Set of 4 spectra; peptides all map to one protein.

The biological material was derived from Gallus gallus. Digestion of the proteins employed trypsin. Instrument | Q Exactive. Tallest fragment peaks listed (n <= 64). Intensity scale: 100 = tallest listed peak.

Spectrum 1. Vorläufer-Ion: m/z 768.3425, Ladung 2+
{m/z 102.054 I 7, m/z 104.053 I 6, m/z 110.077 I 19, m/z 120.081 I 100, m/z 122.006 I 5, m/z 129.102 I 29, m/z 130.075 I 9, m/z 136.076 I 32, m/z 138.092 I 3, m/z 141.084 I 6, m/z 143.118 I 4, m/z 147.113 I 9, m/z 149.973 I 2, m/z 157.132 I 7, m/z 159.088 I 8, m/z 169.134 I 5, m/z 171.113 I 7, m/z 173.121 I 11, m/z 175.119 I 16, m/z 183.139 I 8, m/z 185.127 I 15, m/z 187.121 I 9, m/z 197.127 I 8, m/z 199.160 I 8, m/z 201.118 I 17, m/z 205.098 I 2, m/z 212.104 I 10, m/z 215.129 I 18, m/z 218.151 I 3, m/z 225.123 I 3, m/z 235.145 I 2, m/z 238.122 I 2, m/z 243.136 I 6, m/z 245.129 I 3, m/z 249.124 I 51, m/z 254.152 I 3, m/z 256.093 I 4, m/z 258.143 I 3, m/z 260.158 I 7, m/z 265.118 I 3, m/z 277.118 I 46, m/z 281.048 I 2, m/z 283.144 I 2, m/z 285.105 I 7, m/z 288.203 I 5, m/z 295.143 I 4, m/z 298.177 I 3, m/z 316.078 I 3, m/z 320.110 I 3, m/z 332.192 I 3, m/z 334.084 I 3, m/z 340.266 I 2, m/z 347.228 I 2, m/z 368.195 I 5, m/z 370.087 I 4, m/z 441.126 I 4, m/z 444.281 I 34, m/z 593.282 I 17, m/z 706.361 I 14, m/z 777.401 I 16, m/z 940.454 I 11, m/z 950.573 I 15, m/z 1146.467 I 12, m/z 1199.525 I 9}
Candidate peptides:
  FELGC[Methylthio]YALC[Methylthio]PSIK (confidence 99%)
Annotated peaks: {"Imm-E": 102.054, "Imm-F": 120.081, "y1-H2O": 129.102, "Imm-Y": 136.076, "internal LG-CO": 143.118, "y1": 147.113, "internal AL-CO": 157.132, "internal LG": 171.113, "internal AL": 185.127, "internal EL-H2O": 225.123, "internal EL": 243.136, "a2": 249.124, "b2": 277.118, "internal PSI": 298.177, "internal LGC[Methylthio]": 320.110, "y3": 347.228, "internal GC[Methylthio]Y": 370.087, "internal GC[Methylthio]YA": 441.126, "y4": 444.281, "y5": 593.282, "y6": 706.361, "y7": 777.401, "y8": 940.454, "y10": 1146.467}

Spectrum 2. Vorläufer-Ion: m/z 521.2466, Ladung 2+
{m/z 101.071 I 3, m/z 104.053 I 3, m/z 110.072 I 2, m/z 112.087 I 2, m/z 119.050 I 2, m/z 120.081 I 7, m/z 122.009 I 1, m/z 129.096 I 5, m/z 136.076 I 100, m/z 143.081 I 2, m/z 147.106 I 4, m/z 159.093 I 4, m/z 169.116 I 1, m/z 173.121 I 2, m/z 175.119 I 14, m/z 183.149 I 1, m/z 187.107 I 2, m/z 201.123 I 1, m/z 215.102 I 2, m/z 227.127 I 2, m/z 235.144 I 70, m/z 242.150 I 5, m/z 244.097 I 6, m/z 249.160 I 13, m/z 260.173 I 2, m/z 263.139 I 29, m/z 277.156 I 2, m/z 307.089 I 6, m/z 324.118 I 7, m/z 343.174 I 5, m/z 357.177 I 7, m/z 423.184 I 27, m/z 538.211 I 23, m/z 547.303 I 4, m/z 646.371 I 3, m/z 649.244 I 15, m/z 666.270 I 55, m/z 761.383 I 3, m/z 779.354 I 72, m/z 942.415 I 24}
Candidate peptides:
  VYIQDVC[Methylthio]R (confidence 99%)
Annotated peaks: {"Imm-Q": 101.071, "Imm-R-NH3": 112.087, "Imm-Y": 136.076, "y1": 175.119, "internal DV-CO": 187.107, "internal DV": 215.102, "a2": 235.144, "internal IQ": 242.150, "internal YI-CO": 249.160, "b2": 263.139, "internal YI": 277.156, "y2-NH3": 307.089, "y2": 324.118, "internal IQD": 357.177, "y3": 423.184, "y4": 538.211, "y5-NH3": 649.244, "y5": 666.270, "y6": 779.354, "y7": 942.415}

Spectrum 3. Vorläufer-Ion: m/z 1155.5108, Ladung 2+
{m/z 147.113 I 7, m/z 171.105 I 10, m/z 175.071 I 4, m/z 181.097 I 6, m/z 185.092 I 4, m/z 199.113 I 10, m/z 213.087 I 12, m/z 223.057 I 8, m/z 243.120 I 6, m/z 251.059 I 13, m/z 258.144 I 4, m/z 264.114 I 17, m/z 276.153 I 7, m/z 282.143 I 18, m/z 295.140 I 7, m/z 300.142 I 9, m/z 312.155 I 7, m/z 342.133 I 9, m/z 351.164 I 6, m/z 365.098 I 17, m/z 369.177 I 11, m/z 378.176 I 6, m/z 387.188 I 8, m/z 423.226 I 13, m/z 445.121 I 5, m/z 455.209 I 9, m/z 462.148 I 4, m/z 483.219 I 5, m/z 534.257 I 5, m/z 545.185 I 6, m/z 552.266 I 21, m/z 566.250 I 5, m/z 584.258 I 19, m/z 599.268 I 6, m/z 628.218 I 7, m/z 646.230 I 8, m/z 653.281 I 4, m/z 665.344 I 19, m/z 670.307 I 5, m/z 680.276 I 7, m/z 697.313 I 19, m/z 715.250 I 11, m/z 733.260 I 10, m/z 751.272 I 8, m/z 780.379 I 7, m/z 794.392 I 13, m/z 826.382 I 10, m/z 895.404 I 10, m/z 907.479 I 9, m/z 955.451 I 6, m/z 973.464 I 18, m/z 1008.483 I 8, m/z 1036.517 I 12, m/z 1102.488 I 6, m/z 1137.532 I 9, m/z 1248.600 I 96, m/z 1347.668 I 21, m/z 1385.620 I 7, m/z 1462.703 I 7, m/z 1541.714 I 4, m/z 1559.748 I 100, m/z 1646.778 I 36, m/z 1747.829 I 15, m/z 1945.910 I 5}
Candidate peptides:
  TC[Methylthio]NPTTSPDVPDELEIEFEK (confidence 99%)
Annotated peaks: {"y1": 147.113, "internal SP": 185.092, "internal PD": 213.087, "a2": 223.057, "y2-H2O": 258.144, "y2": 276.153, "internal PDV": 312.155, "b3": 365.098, "internal PTTS": 387.188, "y3": 423.226, "b4-NH3": 445.121, "b4": 462.148, "y4-H2O": 534.257, "b5-H2O": 545.185, "y4": 552.266, "internal PDELE": 584.258, "internal PTTSPD": 599.268, "b6-H2O": 646.230, "internal PDVPDE": 653.281, "y5": 665.344, "b7-H2O": 733.260, "b7": 751.272, "y13(2+)": 780.379, "y6": 794.392, "y7": 907.479, "y17(2+)": 973.464, "y8": 1036.517, "y10": 1248.600, "y11": 1347.668, "y12": 1462.703, "y13": 1559.748, "y14": 1646.778, "y15": 1747.829, "y17": 1945.910}

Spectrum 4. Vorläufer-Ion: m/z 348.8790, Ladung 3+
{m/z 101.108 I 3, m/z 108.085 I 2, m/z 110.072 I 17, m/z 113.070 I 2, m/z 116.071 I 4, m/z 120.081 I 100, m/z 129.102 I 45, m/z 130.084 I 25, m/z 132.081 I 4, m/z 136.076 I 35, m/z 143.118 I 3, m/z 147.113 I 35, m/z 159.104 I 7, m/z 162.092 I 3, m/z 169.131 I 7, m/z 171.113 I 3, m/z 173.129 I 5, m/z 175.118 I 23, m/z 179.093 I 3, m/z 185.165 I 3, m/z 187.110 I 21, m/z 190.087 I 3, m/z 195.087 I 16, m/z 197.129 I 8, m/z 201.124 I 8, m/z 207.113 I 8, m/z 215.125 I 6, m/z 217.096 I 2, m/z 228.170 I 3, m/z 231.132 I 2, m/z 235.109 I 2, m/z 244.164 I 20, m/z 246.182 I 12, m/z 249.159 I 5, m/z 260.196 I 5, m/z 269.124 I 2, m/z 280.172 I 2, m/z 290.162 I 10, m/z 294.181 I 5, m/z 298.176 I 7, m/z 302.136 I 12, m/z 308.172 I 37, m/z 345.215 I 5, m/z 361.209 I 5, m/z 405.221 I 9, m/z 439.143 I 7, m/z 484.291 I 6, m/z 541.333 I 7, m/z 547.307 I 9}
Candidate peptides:
  HGIPVPVTPK (confidence 99%)
Annotated peaks: {"Imm-K": 101.108, "Imm-H": 110.072, "y1-H2O": 129.102, "y1-NH3": 130.084, "y1": 147.113, "b2": 195.087, "y2": 244.164, "a3": 280.172, "b3-H2O": 290.162, "internal PVP": 294.181, "internal PVT": 298.176, "b3": 308.172, "y3": 345.215, "b4": 405.221, "y5": 541.333}

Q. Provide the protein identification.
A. Argininosuccinate synthase (ASS1, Q5ZJ23).

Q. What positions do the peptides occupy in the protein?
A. VYIQDVCR (60-67), FELGCYALCPSIK (129-141), HGIPVPVTPK (168-177), TCNPTTSPDVPDELEIEFEK (211-230).

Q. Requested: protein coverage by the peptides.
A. 51 of 416 amino acid residues (12%).